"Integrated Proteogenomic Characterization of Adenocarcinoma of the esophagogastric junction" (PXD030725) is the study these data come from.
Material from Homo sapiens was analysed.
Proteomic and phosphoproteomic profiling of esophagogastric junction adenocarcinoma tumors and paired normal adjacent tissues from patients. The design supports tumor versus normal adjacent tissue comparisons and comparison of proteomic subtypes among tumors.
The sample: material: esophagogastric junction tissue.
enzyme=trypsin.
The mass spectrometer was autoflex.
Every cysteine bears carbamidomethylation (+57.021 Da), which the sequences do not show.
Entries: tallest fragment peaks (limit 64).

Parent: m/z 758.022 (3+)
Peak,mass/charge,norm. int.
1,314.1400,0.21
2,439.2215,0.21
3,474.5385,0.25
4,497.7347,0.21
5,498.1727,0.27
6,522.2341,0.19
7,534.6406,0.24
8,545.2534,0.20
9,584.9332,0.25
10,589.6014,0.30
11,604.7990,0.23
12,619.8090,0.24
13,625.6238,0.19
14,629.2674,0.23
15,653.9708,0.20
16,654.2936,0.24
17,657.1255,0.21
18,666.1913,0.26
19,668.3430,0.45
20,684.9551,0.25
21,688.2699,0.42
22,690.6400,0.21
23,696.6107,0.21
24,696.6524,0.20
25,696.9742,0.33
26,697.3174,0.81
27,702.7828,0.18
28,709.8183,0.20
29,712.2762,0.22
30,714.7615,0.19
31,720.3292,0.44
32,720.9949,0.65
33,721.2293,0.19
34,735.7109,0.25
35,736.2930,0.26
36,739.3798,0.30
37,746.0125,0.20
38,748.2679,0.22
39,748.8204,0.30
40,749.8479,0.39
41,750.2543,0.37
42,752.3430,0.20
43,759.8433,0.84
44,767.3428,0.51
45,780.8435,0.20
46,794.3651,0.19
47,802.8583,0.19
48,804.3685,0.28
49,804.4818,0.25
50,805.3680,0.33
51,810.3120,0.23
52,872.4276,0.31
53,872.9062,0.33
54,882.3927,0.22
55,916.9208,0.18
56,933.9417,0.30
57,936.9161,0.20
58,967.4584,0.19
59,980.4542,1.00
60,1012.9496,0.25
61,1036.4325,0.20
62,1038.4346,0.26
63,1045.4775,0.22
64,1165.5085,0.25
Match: IAQSQHNQSLECHAFLCTK [firm, 99%]
Monoisotopic mass: 2271.0525 Da; Share of listed intensity explained: 30%; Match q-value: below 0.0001; Source protein: Low density lipoprotein receptor adapter protein 1 (LDLRAP1, Q5SW96); Organism: Homo sapiens; Neutral mass: 2271.044 Da; Peptide ends: one end was not made by the enzyme
Ion assignments:
ion	m/z
b9^2+	497.7347
int ECHA	498.1727
int FLCT	522.2341
y5	668.3430
y17^3+	696.6524
y18^3+	720.3292
y6	739.3798
precursor-NH3^3+	752.3430
b13^2+	767.3428
b14-NH3^2+	794.3651
b14^2+	802.8583
y13^2+	804.3685
y14^2+	872.9062
y15^2+	936.9161
y16^2+	980.4542
b17^2+	1012.9496
y9	1165.5085